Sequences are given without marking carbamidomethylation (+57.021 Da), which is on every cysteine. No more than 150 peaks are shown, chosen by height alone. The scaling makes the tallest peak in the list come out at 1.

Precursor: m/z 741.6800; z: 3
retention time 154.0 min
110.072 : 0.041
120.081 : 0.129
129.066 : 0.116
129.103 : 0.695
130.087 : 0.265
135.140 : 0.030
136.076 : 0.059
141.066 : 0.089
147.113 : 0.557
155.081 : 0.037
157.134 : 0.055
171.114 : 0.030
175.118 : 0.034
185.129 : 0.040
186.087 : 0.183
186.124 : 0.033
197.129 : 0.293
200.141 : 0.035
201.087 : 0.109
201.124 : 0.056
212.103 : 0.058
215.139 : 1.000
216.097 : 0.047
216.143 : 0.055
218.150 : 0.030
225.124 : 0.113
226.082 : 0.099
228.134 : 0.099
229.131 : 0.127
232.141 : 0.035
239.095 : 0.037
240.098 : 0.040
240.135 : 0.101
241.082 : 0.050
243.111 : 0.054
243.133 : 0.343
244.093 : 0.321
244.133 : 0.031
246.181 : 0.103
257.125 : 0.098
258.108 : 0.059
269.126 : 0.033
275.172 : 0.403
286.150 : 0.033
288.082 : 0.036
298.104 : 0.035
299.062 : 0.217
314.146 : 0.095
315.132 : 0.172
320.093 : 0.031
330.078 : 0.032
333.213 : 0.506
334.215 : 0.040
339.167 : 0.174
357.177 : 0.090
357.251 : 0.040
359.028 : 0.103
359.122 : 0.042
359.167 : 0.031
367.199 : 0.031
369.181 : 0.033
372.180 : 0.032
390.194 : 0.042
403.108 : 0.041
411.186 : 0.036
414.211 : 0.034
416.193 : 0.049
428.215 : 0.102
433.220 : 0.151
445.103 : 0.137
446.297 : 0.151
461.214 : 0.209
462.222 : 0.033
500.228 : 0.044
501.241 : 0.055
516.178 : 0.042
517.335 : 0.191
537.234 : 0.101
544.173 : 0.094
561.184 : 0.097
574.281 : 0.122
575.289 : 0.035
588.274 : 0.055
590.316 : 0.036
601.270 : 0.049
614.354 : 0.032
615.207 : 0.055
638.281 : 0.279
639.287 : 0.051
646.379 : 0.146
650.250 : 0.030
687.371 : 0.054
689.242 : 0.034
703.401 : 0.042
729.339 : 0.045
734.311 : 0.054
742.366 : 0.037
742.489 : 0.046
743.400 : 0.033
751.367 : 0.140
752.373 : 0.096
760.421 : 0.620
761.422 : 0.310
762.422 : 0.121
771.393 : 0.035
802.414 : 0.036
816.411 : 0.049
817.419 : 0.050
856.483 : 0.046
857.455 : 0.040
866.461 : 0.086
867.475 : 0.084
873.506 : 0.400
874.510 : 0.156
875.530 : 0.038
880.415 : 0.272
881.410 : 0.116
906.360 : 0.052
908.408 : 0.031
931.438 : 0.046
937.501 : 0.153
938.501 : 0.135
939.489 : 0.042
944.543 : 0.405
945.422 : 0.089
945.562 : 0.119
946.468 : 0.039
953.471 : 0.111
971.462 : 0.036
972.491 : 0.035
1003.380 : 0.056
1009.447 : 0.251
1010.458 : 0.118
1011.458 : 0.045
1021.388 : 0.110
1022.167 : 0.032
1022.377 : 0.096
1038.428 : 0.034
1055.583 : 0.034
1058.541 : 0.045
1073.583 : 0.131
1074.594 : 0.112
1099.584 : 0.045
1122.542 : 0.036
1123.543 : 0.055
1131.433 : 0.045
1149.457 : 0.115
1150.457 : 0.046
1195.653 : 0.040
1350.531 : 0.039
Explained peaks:
ion	m/z
y4-NH3++	215.139
y1-H2O+	129.103
y7+	760.421
y1+	147.113
y3+	333.213
y9+	944.543
y8+	873.506
int. DQ	244.093
y7+ M+1	761.422
y1-NH3+	130.087
b6+	461.214
y5+	517.335
b3+	186.087
int. INE-H2O	339.167
int. NEA	315.132
y8+ M+1	874.510
a6+	433.220
y4+	446.297
y6+	646.379
y10+	1073.583
Imm-F	120.081
a4+	229.131
y7+ M+2	762.422
b2+	129.066
b13+	1149.457
y10+ M+1	1074.594
b12+	1021.388
int. EA	201.087
y2+	246.181
int. EAIN	428.215
int. IN	228.134
b4+	257.125
b5+	314.146
int. INE	357.177
int. QE	258.108
b12-H2O+	1003.380
int. IS	201.124
int. AI-CO	157.134
int. GGAG	243.111
b9+	734.311
b11+	906.360
b8-H2O+	601.270
int. DQ-CO	216.097
b13+ M+1	1150.457
y8-NH3+	856.483
b13-H2O+	1131.433
b7-H2O+	500.228
int. DDQ	359.122
int. DGDD	403.108
y3+ M+1	334.215
int. AI	185.129
int. QE-H2O	240.098
int. DGD	288.082
int. IN-CO	200.141
y10-H2O+	1055.583
y7-NH3+	743.400
a5+	286.150
Proposed peptides: {"AGGAGFGTDGDDQEAINEAISVK via the M+1 peak": "strong, 90%"}
Modified residues: none
Formula: C92H144N26O38
Theoretical neutral mass: 2221.0135 Da
Protein's organism: Homo sapiens
Neutral mass: 2222.018 Da (M+1 peak)
Residues the ladder does not order: A1-G2, G7-D9, G10-D11

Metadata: Biological source: Homo sapiens. Sample details: strain: HEK293T; material: cells; method: Q Exactive, data-dependent MS/MS. Proteolytic enzyme: trypsin. Dissociation method: HCD.